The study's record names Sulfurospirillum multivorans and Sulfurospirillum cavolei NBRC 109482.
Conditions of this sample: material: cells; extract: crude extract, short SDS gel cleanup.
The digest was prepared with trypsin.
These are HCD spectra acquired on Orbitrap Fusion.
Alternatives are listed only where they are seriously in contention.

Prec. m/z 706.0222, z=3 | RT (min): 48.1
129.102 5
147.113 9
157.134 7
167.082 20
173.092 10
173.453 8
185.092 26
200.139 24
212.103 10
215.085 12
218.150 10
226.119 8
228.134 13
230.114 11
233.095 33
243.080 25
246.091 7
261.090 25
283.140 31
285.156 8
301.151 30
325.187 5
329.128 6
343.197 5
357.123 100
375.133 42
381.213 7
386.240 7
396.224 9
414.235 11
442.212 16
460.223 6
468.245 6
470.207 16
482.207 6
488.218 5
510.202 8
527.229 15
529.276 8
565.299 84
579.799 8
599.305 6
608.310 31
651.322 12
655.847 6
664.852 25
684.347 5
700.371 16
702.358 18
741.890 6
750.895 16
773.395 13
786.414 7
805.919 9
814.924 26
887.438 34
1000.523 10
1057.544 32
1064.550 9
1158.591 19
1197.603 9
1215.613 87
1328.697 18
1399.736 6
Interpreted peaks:
- 129.102: y1-H2O
- 147.113: y1
- 167.082: internal PS-H2O
- 173.092: internal AT
- 185.092: internal PS
- 200.139: y2-H2O
- 212.103: internal GAT-H2O
- 218.150: y2
- 228.134: internal NL
- 230.114: internal GAT
- 233.095: a2
- 243.080: b2-H2O
- 246.091: internal MN
- 261.090: b2
- 285.156: internal NLG
- 301.151: internal GATA
- 343.197: internal LGAT
- 357.123: b3-H2O
- 375.133: b3
- 381.213: y3
- 460.223: a4
- 468.245: y4
- 470.207: b4-H2O
- 488.218: b4
- 527.229: b5-H2O
- 529.276: y10 2+
- 565.299: y5
- 579.799: y11 2+
- 599.305: y12-H2O 2+
- 608.310: y12 2+
- 655.847: y13-H2O 2+
- 664.852: y13 2+
- 684.347: y6-H2O
- 700.371: y14 2+
- 702.358: y6
- 741.890: y15-H2O 2+
- 750.895: y15 2+
- 773.395: y7
- 786.414: y16 2+
- 805.919: y17-H2O 2+
- 814.924: y17 2+
- 887.438: y8
- 1000.523: y9
- 1057.544: y10
- 1158.591: y11
- 1197.603: y12-H2O
- 1215.613: y12
- 1328.697: y13
- 1399.736: y14
Peptide call: EMNLGATAIGTGINAHPSYAK (very strong)
Modifications: none
Share of listed intensity explained: 86%
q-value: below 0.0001
From protein: Aspartate ammonia-lyase (aspA2, A0AA86E0R0)
Location: 224-244